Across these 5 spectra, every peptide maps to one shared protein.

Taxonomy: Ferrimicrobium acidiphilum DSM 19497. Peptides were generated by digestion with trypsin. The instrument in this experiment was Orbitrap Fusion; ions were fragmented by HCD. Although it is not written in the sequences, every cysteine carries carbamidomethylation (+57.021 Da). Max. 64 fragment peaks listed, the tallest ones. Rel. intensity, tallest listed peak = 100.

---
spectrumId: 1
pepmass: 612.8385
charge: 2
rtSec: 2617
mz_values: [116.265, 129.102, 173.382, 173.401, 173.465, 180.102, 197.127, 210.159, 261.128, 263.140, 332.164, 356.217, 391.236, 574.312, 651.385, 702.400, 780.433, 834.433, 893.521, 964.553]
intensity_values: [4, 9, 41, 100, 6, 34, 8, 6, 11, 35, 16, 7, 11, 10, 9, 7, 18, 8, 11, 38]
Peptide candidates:
- LM[Oxidation]ALELFKPF, confident, 99%
Fragment assignments:
b2-CH4SO 197.127
b2 261.128
y2 263.140
b3 332.164
LEL internal 356.217
y3 391.236
y5 651.385
y6 780.433
b7 834.433
y7 893.521
y8 964.553

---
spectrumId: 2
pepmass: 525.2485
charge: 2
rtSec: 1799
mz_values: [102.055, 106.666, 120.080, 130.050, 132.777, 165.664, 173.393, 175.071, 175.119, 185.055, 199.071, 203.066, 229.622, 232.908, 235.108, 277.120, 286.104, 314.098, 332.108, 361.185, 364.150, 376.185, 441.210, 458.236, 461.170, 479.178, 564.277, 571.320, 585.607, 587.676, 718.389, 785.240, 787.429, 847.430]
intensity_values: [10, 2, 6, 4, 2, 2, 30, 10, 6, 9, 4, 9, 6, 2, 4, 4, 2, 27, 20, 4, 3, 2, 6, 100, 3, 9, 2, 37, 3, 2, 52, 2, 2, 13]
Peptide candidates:
- DSEFLPGER, confident, 99%
Fragment assignments:
imm E 102.055
imm F 120.080
a2 175.071
y1 175.119
b2-H2O 185.055
b2 203.066
y4++ 229.622
EF internal 277.120
b3-H2O 314.098
b3 332.108
y3 361.185
SEF internal 364.150
y4-NH3 441.210
y4 458.236
b4-H2O 461.170
b4 479.178
y5 571.320
y6 718.389
y7 847.430

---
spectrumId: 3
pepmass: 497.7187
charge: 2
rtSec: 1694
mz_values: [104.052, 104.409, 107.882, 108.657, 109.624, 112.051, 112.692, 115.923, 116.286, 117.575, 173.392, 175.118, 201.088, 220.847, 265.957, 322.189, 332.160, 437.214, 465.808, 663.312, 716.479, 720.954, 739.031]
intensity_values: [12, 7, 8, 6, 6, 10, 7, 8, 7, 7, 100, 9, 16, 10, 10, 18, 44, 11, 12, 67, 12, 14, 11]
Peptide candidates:
- EAMPEDFR, confident, 99%
Fragment assignments:
imm M 104.052
y1 175.118
b2 201.088
y2 322.189
y5++ 332.160
y3 437.214
y5 663.312

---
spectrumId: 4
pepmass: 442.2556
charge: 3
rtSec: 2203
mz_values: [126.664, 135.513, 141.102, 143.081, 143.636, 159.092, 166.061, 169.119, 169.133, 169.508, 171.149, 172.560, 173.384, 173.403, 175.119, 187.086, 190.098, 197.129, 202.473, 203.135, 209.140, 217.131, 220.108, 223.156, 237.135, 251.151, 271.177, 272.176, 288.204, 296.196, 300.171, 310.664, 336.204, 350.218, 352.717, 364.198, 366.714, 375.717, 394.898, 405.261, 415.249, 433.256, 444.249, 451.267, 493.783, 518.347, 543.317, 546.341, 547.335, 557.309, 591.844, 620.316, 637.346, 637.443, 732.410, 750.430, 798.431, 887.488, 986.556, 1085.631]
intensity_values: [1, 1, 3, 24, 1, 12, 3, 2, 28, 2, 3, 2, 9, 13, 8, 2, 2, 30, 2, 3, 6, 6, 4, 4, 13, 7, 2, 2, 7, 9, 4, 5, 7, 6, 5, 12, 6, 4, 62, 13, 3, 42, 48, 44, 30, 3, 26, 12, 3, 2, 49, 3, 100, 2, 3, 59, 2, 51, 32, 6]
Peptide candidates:
- AAPVVHIWYLR, confident, 99%
Fragment assignments:
b2 143.081
imm W 159.092
PV-CO internal 169.133
y1 175.119
PV internal 197.129
VH-CO internal 209.140
HI-CO internal 223.156
VH internal 237.135
HI internal 251.151
y2-NH3 271.177
IW-CO internal 272.176
y2 288.204
PVV internal 296.196
IW internal 300.171
y4-NH3++ 310.664
VVH internal 336.204
VHI internal 350.218
y5++ 375.717
y9+++ 394.898
y3-H2O 433.256
y6++ 444.249
y3 451.267
y7++ 493.783
y8++ 543.317
PVVHI internal 546.341
y9++ 591.844
y4-NH3 620.316
y4 637.346
y5 750.430
y6 887.488
y7 986.556
y8 1085.631

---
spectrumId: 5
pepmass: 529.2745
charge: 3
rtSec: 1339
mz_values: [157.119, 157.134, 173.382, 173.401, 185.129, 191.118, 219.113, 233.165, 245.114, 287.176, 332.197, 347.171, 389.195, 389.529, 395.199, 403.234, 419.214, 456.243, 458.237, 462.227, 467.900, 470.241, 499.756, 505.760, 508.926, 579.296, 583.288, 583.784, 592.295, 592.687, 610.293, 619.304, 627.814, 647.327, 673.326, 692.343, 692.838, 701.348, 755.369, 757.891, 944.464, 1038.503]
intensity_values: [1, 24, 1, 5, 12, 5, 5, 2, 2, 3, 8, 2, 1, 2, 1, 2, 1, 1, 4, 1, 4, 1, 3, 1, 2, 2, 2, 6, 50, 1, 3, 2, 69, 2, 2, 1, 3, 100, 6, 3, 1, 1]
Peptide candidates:
- ALFAQGSRPAEGRPE, confident, 99%
Fragment assignments:
a2 157.134
b2 185.129
FA-CO internal 191.118
FA internal 219.113
y2 245.114
b3 332.197
FAQ internal 347.171
b4 403.234
y8++ 456.243
y4 458.237
y13+++ 467.900
y9++ 499.756
y11-H2O++ 583.288
y11-NH3++ 583.784
y11++ 592.295
y12-NH3++ 619.304
y12++ 627.814
y13-H2O++ 692.343
y13-NH3++ 692.838
y13++ 701.348
y7 755.369
y14++ 757.891
y10-NH3 1038.503

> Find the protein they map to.
DNA-directed RNA polymerase subunit beta' (rpoC, A0A0D8FX28).

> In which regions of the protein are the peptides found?
AAPVVHIWYLR (98-108), LMALELFKPF (465-474), EAMPEDFR (667-674), DSEFLPGER (1153-1161), ALFAQGSRPAEGRPE (1173-1187).

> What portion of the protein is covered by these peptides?
They cover 53 of 1281 residues (4%).